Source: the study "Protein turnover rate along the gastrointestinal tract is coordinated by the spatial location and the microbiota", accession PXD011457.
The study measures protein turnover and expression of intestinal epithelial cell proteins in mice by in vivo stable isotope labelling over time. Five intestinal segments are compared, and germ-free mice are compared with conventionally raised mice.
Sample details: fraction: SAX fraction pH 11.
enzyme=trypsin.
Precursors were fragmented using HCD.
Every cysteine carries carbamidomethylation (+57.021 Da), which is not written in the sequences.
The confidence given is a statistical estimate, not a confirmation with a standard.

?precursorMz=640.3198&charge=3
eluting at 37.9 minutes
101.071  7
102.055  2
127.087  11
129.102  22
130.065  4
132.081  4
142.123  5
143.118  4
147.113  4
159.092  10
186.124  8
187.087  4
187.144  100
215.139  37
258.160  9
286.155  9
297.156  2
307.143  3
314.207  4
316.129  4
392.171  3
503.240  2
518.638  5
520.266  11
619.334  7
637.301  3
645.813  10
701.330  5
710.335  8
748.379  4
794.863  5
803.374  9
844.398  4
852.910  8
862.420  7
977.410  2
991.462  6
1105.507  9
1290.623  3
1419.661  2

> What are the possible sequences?
TIVWEGKNENEVGRCK [0.99]

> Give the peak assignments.
- 102.06: imm(E)
- 129.10: y1-H2O
- 147.11: y1
- 159.09: imm(W)
- 186.12: internal GK
- 187.14: a2
- 215.14: b2
- 258.16: internal VW-CO
- 286.16: internal VW
- 307.14: y2
- 314.21: b3
- 316.13: internal WE
- 503.24: y4-NH3
- 520.27: y4
- 619.33: y5
- 637.30: y11-NH3++
- 645.81: y11++
- 701.33: y12-H2O++
- 710.34: y12++
- 748.38: y6
- 794.86: y13-NH3++
- 803.37: y13++
- 852.91: y14++
- 862.42: y7
- 991.46: y8
- 1105.51: y9
- 1290.62: y11
- 1419.66: y12